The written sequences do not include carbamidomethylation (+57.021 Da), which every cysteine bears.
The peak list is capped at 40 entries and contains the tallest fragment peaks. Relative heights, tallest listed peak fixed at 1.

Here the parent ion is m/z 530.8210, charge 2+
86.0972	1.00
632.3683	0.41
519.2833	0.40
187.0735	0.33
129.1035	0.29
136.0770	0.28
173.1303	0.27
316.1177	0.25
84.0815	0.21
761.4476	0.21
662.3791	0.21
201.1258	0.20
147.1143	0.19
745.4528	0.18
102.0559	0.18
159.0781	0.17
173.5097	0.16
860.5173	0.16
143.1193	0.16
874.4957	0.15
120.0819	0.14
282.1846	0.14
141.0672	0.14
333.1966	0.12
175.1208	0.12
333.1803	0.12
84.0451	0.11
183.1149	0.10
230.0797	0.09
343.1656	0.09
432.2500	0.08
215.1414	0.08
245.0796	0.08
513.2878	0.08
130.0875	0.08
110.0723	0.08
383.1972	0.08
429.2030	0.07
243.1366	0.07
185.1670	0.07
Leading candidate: VTVVAETLTK - 0.90
Modifications: none | Calculated monoisotopic mass: 1059.6176 Da | Mass error: +9.3 ppm | Matched intensity: 45% | Bonds covered: 4 of 9 | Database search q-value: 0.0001 | Source protein: Ureidoglycolate lyase (DAL3, P32459) | Location: 2-11 | Observed mass: 1059.627 Da
Interpreted peaks: 86.0972 is imm(L/I); 129.1035 is y1-H2O; 173.1303 is a2; 84.0815 is imm(K-NH3); 761.4476 is y7; 662.3791 is y6; 201.1258 is b2; 147.1143 is y1; 102.0559 is imm(E); 860.5173 is y8; 282.1846 is b3-H2O; 84.0451 is imm(E-H2O); 183.1149 is b2-H2O; 130.0875 is y1-NH3

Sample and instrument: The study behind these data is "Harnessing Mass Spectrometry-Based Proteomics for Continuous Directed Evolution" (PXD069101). Sample origin: Saccharomyces cerevisiae. Conditions of this sample: method: nano C18 LC, Orbitrap Fusion DDA, label-free. The proteins had been digested by trypsin. Peptides were fragmented with HCD.